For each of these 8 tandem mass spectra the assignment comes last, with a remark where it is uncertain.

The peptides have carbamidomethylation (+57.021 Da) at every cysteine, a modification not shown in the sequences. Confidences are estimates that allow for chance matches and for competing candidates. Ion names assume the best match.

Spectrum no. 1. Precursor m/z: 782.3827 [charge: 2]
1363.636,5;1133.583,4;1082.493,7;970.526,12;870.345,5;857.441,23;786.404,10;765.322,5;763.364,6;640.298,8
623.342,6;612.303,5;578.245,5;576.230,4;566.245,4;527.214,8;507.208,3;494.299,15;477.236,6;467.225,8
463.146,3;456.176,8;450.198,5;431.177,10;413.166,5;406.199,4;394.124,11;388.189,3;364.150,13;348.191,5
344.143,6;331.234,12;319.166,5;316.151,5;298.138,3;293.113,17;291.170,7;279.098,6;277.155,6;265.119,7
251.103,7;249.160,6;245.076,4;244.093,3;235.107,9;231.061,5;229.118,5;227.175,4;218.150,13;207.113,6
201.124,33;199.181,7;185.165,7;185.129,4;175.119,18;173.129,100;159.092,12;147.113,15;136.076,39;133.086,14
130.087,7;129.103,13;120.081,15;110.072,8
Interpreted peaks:
m/z 129.103: y1-H2O
m/z 130.087: y1-NH3
m/z 136.076: imm Y
m/z 147.113: y1
m/z 173.129: a2
m/z 185.129: int IA
m/z 201.124: b2
m/z 207.113: int AY-CO
m/z 218.150: y2
m/z 229.118: int LD
m/z 231.061: int DD
m/z 235.107: int AY
m/z 249.160: int YI-CO
m/z 251.103: int DY-CO
m/z 265.119: int YE-CO
m/z 277.155: int YI
m/z 279.098: int DY
m/z 293.113: int YE
m/z 298.138: b3-H2O
m/z 316.151: b3
m/z 331.234: y3
m/z 344.143: int LDD
m/z 348.191: int YIA
m/z 364.150: int AYE
m/z 388.189: int EYL-H2O
m/z 394.124: int DDY
m/z 406.199: int EYL
m/z 413.166: b4-H2O
m/z 431.177: b4
m/z 456.176: int YEY
m/z 477.236: int IAYE
m/z 494.299: y4
m/z 507.208: int LDDY
m/z 527.214: int AYEY
m/z 576.230: b5-H2O
m/z 623.342: y5
m/z 786.404: y6
m/z 857.441: y7
m/z 970.526: y8
m/z 1133.583: y9
m/z 1363.636: y11
Sequence: SLDDYIAYEYLAK - secure
Calculated monoisotopic mass: 1562.7504 Da
Error: +0.3 ppm
Intensity explained: 74%
Neutral mass: 1562.751 Da
Peptide ends: one end was not made by the enzyme

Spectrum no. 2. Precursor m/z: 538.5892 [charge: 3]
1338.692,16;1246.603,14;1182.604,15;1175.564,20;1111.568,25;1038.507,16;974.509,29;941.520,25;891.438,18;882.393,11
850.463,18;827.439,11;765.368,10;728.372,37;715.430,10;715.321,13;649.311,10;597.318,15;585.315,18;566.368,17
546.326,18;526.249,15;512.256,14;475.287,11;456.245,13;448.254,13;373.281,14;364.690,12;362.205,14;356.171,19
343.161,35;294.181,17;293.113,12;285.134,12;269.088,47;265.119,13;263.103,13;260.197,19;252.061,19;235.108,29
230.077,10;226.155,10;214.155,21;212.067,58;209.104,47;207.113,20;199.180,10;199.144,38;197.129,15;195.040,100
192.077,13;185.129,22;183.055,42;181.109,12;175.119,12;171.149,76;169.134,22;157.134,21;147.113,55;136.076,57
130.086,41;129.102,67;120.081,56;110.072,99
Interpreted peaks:
m/z 110.072: imm H
m/z 120.081: imm F
m/z 129.102: y1-H2O
m/z 130.086: y1-NH3
m/z 147.113: y1
m/z 195.040: b2-NH3
m/z 212.067: b2
m/z 252.061: b3-NH3
m/z 269.088: b3
m/z 294.181: y2
m/z 356.171: int AHF
m/z 448.254: y4-CH4SO
m/z 512.256: y4
m/z 585.315: y5-CH4SO
m/z 649.311: y5
m/z 827.439: y7-CH4SO
m/z 891.438: y7
m/z 974.509: y8-CH4SO
m/z 1038.507: y8
m/z 1111.568: y9-CH4SO
m/z 1175.564: y9
m/z 1182.604: y10-CH4SO
m/z 1246.603: y10
m/z 1338.692: y12-CH4SO
Sequence: N(-nh3)NGVAHFLEHM(ox)AFK - outside chance or NN(-nh3)GVAHFLEHM(ox)AFK - outside chance
These differ only in where the modification sits.
Neutral mass: 1612.746 Da

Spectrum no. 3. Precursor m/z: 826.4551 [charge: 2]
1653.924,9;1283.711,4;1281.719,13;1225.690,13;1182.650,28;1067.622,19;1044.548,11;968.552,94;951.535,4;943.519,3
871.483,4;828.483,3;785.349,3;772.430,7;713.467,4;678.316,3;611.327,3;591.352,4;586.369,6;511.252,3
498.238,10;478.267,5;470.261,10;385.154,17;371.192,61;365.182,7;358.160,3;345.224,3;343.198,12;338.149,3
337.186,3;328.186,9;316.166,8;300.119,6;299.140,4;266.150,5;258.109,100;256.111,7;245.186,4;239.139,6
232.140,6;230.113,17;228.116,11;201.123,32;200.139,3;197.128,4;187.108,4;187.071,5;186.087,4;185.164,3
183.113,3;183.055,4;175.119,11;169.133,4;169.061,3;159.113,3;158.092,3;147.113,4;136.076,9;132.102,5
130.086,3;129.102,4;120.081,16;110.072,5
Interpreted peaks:
m/z 158.092: y1-NH3
m/z 169.061: b2-H2O
m/z 169.133: int VP-CO
m/z 175.119: y1
m/z 187.071: b2
m/z 197.128: int VP
m/z 230.113: a3
m/z 232.140: y2
m/z 258.109: b3
m/z 328.186: int IVD
m/z 343.198: a4
m/z 345.224: y3
m/z 371.192: b4
m/z 470.261: b5
m/z 511.252: int PVGEQ
m/z 586.369: y5
m/z 772.430: y7
m/z 951.535: y9-NH3
m/z 968.552: y9
m/z 1067.622: y10
m/z 1182.650: y11
m/z 1281.719: y12
Sequence: (fo)-TGAIVDVPVGEQLLGR - probable
Calculated monoisotopic mass: 1650.8941 Da
Error: +0.9 ppm
Intensity explained: 61%
Neutral mass: 1650.896 Da

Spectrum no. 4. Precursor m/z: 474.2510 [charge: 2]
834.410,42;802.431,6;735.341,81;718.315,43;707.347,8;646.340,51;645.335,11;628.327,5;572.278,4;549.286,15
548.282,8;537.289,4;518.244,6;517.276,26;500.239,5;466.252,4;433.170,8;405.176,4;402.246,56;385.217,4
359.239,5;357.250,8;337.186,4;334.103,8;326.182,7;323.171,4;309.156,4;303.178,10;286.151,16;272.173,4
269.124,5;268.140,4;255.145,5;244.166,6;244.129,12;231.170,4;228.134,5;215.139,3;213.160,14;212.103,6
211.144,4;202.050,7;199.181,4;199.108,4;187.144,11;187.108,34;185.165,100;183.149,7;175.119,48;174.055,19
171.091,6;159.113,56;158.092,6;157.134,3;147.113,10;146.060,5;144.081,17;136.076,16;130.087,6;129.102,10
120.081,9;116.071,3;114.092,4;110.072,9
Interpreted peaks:
m/z 158.092: y1-NH3
m/z 175.119: y1
m/z 185.165: a2
m/z 213.160: b2
m/z 228.134: int VQ
m/z 286.151: y2-NH3
m/z 303.178: y2
m/z 334.103: int W(diox)D
m/z 385.217: y3-NH3
m/z 402.246: y3
m/z 433.170: int VW(diox)D
m/z 517.276: y4
m/z 718.315: y5-NH3
m/z 735.341: y5
m/z 834.410: y6
Sequence: LVW(diox)DVQR - probable
Calculated monoisotopic mass: 946.4872 Da
Error: +0.2 ppm
Intensity explained: 51%
Neutral mass: 946.487 Da

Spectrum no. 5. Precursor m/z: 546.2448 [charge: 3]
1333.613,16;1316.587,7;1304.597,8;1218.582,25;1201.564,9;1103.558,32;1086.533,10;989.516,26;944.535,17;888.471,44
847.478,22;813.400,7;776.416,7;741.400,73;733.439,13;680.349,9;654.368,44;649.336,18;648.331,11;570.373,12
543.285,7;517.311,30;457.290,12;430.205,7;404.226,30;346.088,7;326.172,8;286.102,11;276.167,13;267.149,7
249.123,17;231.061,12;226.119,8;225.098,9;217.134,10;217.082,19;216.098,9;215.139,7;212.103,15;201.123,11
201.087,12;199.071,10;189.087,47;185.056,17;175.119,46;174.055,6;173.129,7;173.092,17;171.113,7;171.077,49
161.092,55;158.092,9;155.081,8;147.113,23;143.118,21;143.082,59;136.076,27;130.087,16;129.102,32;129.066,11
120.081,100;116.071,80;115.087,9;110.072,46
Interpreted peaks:
m/z 110.072: imm H
m/z 120.081: imm F
m/z 158.092: y1-NH3
m/z 161.092: a2
m/z 171.077: b2-H2O
m/z 175.119: y1
m/z 189.087: b2
m/z 199.071: int TD-H2O
m/z 216.098: int NT
m/z 217.082: int TD
m/z 225.098: int SH
m/z 231.061: int DN(deam)
m/z 249.123: int TF
m/z 276.167: y2
m/z 286.102: b3-H2O
m/z 346.088: int DN(deam)D
m/z 404.226: y3
m/z 517.311: y4
m/z 654.368: y5
m/z 741.400: y6
m/z 888.471: y7
m/z 989.516: y8
m/z 1086.533: y9-NH3
m/z 1103.558: y9
m/z 1201.564: y10-NH3
m/z 1218.582: y10
m/z 1316.587: y11-NH3
m/z 1333.613: y11
Sequence: STDN(deam)DNTFSHIQTR - probable
Calculated monoisotopic mass: 1635.7125 Da
Error: +0.0 ppm
Intensity explained: 59%
Neutral mass: 1635.713 Da

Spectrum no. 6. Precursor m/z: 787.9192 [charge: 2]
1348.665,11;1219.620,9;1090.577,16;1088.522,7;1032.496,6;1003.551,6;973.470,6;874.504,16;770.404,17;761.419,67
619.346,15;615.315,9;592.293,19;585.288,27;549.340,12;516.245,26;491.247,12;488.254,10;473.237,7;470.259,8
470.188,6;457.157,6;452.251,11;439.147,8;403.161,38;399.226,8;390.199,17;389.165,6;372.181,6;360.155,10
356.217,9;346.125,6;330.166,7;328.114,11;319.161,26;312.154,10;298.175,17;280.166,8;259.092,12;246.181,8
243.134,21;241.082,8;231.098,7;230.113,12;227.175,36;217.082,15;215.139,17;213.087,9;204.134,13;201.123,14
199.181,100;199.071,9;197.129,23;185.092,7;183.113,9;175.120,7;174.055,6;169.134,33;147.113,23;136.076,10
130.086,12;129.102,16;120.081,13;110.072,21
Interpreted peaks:
m/z 129.102: y1-H2O
m/z 130.086: y1-NH3
m/z 147.113: y1
m/z 199.181: a2
m/z 227.175: b2
m/z 246.181: y2
m/z 312.154: int SEL-H2O
m/z 328.114: int EES-H2O
m/z 330.166: int SEL
m/z 346.125: int EES
m/z 356.217: b3
m/z 403.161: int PDW(kyn)
m/z 516.245: int LPDW(kyn)
m/z 549.340: y4
m/z 615.315: int PDW(kyn)LV
m/z 761.419: y6
m/z 874.504: y7
m/z 1003.551: y8
m/z 1090.577: y9
m/z 1219.620: y10
m/z 1348.665: y11
Sequence: LIEESELPDW(kyn)LVK - probable
Calculated monoisotopic mass: 1573.8239 Da
Error: -0.1 ppm
Intensity explained: 46%
Neutral mass: 1573.824 Da

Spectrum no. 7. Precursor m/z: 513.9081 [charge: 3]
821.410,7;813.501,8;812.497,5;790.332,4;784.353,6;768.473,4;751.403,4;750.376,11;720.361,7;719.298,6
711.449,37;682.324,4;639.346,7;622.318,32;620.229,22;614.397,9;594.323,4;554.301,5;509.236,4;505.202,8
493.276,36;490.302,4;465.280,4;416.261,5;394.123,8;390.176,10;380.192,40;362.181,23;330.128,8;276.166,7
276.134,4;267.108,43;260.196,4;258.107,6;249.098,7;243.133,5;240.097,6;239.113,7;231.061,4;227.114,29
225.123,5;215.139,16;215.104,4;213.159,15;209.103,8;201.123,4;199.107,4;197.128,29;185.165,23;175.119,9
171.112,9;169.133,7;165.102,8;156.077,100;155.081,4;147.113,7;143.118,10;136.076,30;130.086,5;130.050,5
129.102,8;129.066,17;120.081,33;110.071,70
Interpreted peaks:
m/z 110.071: imm H
m/z 136.076: imm Y
m/z 143.118: int AV-CO
m/z 156.077: y1
m/z 171.112: int AV
m/z 209.103: y2-H2O
m/z 215.104: int VD
m/z 215.139: int EI-CO
m/z 225.123: int EI-H2O
m/z 227.114: y2
m/z 231.061: int DD
m/z 239.113: a2
m/z 240.097: int EQ-H2O
m/z 243.133: int EI
m/z 249.098: b2-H2O
m/z 258.107: int EQ
m/z 267.108: b2
m/z 330.128: int VDD
m/z 362.181: b3-H2O
m/z 380.192: b3
m/z 390.176: y3
m/z 394.123: int DDY
m/z 465.280: a4
m/z 493.276: b4
m/z 505.202: y4
m/z 594.323: a5
m/z 620.229: y5
m/z 622.318: b5
m/z 719.298: y6
m/z 750.376: b6
m/z 790.332: y7
m/z 821.410: b7
Sequence: HEILEQAVDDYAH - secure
Calculated monoisotopic mass: 1538.7001 Da
Error: +1.5 ppm
Intensity explained: 66%
Neutral mass: 1538.702 Da
Peptide ends: one end was not made by the enzyme

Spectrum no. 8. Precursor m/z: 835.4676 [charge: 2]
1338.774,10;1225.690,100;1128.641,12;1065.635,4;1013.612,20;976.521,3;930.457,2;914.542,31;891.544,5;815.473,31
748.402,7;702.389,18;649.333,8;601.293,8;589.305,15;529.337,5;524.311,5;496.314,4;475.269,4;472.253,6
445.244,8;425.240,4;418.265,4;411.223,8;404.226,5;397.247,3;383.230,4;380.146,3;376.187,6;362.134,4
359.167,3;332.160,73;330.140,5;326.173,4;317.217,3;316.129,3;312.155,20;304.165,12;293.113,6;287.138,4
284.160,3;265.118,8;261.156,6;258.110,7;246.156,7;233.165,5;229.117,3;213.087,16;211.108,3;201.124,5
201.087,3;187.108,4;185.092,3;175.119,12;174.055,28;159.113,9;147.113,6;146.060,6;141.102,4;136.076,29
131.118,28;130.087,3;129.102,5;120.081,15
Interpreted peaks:
m/z 175.119: y1
m/z 185.092: int PD-CO
m/z 213.087: int PD
m/z 304.165: a2
m/z 312.155: int PDV
m/z 326.173: int LPD
m/z 332.160: b2
m/z 404.226: y4
m/z 411.223: int PDVV
m/z 425.240: int LPDV
m/z 445.244: b3
m/z 524.311: int PDVVL
m/z 589.305: y6
m/z 702.389: y7
m/z 815.473: y8
m/z 914.542: y9
m/z 1013.612: y10
m/z 1128.641: y11
m/z 1225.690: y12
m/z 1338.774: y13
Sequence: LW(diox)LPDVVLLNAAASR - probable
Calculated monoisotopic mass: 1668.9199 Da
Error: +0.4 ppm
Intensity explained: 58%
Neutral mass: 1668.921 Da

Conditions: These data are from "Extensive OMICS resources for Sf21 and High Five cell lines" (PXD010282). Species listed for the study: Spodoptera frugiperda and Trichoplusia ni. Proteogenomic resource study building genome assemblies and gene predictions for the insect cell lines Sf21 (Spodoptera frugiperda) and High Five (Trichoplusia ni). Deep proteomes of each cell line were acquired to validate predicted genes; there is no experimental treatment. Digested with trypsin. Peaks come from MaxQuant's processed lists, in which most multiply charged fragments are given as 1+.